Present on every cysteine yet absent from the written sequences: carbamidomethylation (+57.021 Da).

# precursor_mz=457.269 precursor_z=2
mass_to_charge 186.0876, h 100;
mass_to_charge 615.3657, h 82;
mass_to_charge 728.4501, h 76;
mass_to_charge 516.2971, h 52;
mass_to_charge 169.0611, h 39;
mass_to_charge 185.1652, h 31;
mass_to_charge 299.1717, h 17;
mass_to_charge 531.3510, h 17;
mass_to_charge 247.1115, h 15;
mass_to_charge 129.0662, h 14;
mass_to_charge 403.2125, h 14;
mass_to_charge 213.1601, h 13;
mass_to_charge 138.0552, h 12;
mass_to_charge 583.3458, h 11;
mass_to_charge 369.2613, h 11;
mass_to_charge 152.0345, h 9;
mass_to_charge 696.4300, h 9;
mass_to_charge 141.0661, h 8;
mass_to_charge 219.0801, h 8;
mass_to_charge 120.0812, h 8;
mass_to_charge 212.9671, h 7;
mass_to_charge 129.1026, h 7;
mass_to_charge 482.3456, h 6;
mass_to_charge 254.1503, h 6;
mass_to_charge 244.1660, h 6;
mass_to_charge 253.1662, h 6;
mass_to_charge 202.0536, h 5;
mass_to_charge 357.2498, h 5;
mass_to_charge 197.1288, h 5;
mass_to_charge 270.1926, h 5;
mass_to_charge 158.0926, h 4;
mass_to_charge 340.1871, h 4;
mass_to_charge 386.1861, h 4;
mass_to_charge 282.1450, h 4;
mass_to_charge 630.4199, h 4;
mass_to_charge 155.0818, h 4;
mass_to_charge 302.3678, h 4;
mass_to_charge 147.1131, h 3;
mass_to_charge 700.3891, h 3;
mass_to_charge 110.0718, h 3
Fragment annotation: a2 (158.09), b2-NH3 (169.06), IV-CO internal (185.17), b2 (186.09), IV internal (213.16), y2 (247.11), IR internal (270.19), b3-NH3 (282.15), b3 (299.17), VIR internal (369.26), y3-NH3 (386.19), y3 (403.21), IVIR internal (482.35), y4 (516.30), y5 (615.37), y6 (728.45)
Possible sequences:
- GQIVIRPM 99%
Formula: C40H72N12O10S; Share of listed intensity explained: 74%; Bonds covered: 5 of 7; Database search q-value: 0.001

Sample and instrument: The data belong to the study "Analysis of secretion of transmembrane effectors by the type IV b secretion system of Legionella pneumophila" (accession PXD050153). The sample material stems from Legionella pneumophila. Protease for the digest: trypsin. MS instrument: Q Exactive | fragmentation: HCD.